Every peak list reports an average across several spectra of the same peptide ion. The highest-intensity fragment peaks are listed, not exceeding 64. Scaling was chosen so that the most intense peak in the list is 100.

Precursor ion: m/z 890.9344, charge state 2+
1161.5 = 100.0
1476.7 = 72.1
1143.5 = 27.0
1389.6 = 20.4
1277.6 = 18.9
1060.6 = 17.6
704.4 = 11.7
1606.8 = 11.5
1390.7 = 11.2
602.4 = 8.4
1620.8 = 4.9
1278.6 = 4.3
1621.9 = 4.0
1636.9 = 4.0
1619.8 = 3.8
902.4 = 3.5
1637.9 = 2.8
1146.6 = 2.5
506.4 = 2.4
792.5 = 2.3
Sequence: [+304.2054]-SLDENQSPTSGGER
Confidence: tentative
Annotated peaks:
- y(11), 1161.5
- y(13), 1389.6
- b(13), 1606.8
- y(11)-H2O, 1143.5
- b(3)-H2O, 602.4
- b(7)-H2O, 1060.6
- y(13) iso1, 1390.7

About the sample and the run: Sampled organism(s): Arabidopsis thaliana. Spectra were acquired by CID fragmentation. Fragment masses are of low resolution, good to about 0.5 m/z.